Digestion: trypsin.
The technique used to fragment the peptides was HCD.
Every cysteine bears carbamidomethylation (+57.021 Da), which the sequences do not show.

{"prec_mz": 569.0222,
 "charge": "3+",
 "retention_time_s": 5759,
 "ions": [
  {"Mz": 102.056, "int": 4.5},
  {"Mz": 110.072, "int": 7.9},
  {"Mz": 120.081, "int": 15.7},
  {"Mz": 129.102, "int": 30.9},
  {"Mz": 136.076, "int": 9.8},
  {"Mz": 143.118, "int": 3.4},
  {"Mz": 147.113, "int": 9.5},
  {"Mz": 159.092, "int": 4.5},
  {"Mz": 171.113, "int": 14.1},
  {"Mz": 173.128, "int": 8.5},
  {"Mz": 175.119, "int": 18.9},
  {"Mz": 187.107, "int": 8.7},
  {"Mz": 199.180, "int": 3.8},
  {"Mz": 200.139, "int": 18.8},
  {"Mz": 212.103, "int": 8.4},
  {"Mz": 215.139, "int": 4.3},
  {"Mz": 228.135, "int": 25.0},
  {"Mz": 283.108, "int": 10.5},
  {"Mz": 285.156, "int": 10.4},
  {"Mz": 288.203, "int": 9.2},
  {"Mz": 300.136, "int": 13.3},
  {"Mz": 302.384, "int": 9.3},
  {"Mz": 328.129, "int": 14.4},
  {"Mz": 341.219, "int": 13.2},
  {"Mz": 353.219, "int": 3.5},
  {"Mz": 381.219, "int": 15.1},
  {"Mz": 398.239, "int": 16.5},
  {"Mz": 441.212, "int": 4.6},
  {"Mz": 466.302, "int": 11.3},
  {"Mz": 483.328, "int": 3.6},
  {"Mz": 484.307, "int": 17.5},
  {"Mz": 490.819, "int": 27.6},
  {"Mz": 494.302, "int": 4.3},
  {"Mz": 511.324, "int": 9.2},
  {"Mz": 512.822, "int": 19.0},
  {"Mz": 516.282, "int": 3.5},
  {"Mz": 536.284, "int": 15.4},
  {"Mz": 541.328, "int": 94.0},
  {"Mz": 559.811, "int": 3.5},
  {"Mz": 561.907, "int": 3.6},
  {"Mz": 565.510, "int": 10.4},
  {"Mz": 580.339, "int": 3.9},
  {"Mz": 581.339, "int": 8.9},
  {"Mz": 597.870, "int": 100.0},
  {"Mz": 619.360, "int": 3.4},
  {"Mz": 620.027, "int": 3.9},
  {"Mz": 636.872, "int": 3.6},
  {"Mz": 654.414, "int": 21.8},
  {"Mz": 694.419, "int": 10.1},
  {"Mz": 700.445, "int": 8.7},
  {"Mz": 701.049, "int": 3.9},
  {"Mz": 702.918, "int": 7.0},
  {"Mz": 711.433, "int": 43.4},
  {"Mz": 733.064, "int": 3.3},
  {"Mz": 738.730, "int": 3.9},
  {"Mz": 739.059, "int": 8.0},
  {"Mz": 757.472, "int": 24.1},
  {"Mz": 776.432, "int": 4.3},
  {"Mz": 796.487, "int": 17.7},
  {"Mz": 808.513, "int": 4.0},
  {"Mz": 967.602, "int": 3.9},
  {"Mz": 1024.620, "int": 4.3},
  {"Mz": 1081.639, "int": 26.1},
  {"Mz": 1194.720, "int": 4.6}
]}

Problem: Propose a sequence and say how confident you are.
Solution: LGINLLGGPLGGKQVIR (high)

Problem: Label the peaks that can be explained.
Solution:
143.118  a2+
171.113  b2+
175.119  y1+
200.139  internal IN-CO
212.103  internal GGP
228.135  internal IN
285.156  internal GIN
288.203  y2+
341.219  internal INL
381.219  b4-NH3+
398.239  b4+
483.328  a5+
484.307  y9++
494.302  b5-NH3+
511.324  b5+
512.822  y10++
541.328  y11++
581.339  internal PLGGKQ
597.870  y12++
654.414  y13++
700.445  y6+
702.918  y14-NH3++
711.433  y14++
757.472  y7+
796.487  y16++
967.602  y9+
1024.620  y10+
1081.639  y11+
1194.720  y12+